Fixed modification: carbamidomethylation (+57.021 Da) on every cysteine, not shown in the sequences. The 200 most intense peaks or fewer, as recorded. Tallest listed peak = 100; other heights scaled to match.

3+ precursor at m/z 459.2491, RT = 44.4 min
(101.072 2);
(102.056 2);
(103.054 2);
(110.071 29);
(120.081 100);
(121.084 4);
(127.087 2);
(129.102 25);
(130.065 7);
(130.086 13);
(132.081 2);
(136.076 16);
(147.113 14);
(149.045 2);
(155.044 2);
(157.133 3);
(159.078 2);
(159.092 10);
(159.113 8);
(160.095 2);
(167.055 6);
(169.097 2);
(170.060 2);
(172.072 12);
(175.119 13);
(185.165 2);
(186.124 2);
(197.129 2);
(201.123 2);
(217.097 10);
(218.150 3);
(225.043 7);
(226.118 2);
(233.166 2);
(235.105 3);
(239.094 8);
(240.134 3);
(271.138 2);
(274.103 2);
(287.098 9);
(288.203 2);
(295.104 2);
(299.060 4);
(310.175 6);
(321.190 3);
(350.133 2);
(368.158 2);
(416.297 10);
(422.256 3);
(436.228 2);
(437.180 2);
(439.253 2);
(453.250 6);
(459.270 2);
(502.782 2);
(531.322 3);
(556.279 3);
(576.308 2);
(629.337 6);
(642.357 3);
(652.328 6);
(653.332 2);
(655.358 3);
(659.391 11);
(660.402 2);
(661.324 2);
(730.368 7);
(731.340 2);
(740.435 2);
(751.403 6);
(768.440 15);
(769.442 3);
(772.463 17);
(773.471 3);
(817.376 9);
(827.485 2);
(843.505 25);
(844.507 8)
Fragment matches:
y1 +R 175.119
y2 +I 288.203
y3 +K 416.297
y4 +D 531.322
y5 +Q 659.391
y6 +L 772.463
y7 +A 843.505
y7 2+ 422.256
y5-NH3 642.357
y5-H2O 2+ 321.190
a2 235.105
precursor-H2O 3+ 453.250
int GNV 271.138
int DGN 287.098
imm Q 101.072
imm F 120.081
imm F 13C 121.084
y6 13C 773.471
y7 13C 844.507
Putative peptide: FDGNVALQDKIR
Estimated confidence: 0.99
Mods: none | Precursor error: -0.1 ppm | Neutral mass: 1374.725 Da

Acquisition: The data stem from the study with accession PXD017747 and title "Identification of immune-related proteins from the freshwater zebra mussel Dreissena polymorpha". The sample was taken from Dreissena polymorpha. Enzymatic digestion was performed using trypsin. Data were collected on Q Exactive HF.